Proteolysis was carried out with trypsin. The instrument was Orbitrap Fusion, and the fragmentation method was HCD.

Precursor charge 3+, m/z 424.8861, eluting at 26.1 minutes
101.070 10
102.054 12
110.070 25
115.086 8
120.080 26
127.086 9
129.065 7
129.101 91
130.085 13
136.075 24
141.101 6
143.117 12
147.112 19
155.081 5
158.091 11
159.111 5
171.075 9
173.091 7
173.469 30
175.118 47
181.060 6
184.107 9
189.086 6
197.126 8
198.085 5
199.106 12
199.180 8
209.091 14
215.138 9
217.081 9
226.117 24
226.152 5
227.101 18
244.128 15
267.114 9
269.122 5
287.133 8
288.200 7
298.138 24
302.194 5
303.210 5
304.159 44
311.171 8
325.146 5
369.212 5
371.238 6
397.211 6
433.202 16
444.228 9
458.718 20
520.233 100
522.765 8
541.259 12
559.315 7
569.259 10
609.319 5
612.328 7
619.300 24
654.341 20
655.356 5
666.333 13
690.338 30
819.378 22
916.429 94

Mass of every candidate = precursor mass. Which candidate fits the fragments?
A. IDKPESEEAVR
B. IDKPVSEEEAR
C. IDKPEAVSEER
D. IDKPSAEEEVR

Answer: C (IDKPEAVSEER). Count the b and y ions that match: 6 for A, 5 for B, 11 for C and 6 for D.

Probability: 99%
Assigned peaks: E immonium at 102.05 | y1-NH3 at 158.09 | y1 at 175.12 | internal SE-CO at 189.09 | internal PE-CO at 199.11 | internal PE-H2O at 209.09 | internal SE at 217.08 | internal KP at 226.15 | internal PE at 227.10 | internal DK at 244.13 | y2-NH3 at 287.13 | internal PEA at 298.14 | y2 at 304.16 | y3 at 433.20 | y8++ at 458.72 | y4 at 520.23 | y9++ at 522.77 | y5 at 619.30 | b6 at 654.34 | y6 at 690.34 | y7 at 819.38 | y8 at 916.43